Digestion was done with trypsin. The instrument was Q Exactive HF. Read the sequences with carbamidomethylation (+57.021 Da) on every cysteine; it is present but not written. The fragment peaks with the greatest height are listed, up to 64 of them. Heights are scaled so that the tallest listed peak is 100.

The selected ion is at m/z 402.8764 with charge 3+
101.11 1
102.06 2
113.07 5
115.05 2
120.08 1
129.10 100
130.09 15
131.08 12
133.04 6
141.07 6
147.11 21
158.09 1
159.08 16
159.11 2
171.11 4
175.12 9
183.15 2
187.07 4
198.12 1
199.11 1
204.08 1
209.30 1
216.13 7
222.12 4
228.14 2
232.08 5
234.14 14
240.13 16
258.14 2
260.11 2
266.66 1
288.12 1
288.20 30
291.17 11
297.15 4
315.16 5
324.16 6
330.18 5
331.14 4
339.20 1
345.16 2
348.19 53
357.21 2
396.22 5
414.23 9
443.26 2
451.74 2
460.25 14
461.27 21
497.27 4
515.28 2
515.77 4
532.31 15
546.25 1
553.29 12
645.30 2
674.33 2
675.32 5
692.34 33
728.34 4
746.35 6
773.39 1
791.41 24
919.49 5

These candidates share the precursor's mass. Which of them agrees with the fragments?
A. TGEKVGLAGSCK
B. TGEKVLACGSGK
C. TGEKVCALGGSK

C, which is TGEKVCALGGSK. How many b and y ions match? 10 for A, 12 for B and 17 for C.

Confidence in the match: 0.99
Fragment assignments:
y1 +K	147.11
y2 +S	234.14
y3 +G	291.17
y4 +G	348.19
y5 +L	461.27
y6 +A	532.31
y6^2	266.66
y7 +C	692.34
y8 +V	791.41
y9^2 +K	460.25
y11^2 +GE	553.29
b2 +TG	159.08
b3 +E	288.12
b5 +KV	515.28
b5^2	258.14
b6 +C	675.32
b7 +A	746.35
y1-18	129.10
y1-17	130.09
y2-18	216.13
y4-18	330.18
y5-18	443.26
y7-18	674.33
y8-18	773.39
y9-17^2	451.74
y10-18^2	515.77
b2-18	141.07
b5-18	497.27
b7-18	728.34
a2	131.08
internal GG	115.05
internal LG	171.11
internal GE	187.07
internal CA-28	204.08
internal LGG	228.14
internal CA	232.08
internal VC	260.11
internal VCA	331.14
internal EKV-18	339.20
internal CAL	345.16
internal EKV	357.21
internal GEKV	414.23
imm(K)	101.11
imm(E)	102.06
imm(C(cam))	133.04